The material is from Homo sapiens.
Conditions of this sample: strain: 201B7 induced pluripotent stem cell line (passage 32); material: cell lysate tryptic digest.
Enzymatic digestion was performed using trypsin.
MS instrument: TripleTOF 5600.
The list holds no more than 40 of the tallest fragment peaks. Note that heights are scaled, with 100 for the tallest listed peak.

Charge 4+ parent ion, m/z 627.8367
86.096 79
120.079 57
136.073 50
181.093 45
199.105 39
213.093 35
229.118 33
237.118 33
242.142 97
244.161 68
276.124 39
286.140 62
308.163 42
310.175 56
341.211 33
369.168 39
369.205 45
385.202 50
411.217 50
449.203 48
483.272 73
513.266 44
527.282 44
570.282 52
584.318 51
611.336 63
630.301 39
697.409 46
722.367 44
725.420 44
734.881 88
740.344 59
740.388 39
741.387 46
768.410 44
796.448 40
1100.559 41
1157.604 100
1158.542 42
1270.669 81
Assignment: LQVGEVVTTIPTIGFNVETVTYK
How sure: 90%
Alternatives: none
PTMs: none; Bond coverage: 10 of 22; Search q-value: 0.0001; Taxon: Homo sapiens; Measured neutral mass: 2507.318 Da
Ion assignments:
86.096 79 Imm-L/I
120.079 57 Imm-F
136.073 50 n/a
181.093 45 n/a
199.105 39 n/a
213.093 35 n/a
229.118 33 internal EV
237.118 33 n/a
242.142 97 n/a
244.161 68 n/a
276.124 39 n/a
286.140 62 internal VGE
308.163 42 n/a
310.175 56 y2
341.211 33 n/a
369.168 39 n/a
369.205 45 n/a
385.202 50 n/a
411.217 50 y3
449.203 48 n/a
483.272 73 n/a
513.266 44 n/a
527.282 44 b5
570.282 52 y10-18(2+)
584.318 51 n/a
611.336 63 y5
630.301 39 n/a
697.409 46 n/a
722.367 44 y6-18
725.420 44 b7
734.881 88 y13(2+)
740.344 59 n/a
740.388 39 y6
741.387 46 n/a
768.410 44 n/a
796.448 40 n/a
1100.559 41 y9
1157.604 100 y10
1158.542 42 n/a
1270.669 81 y11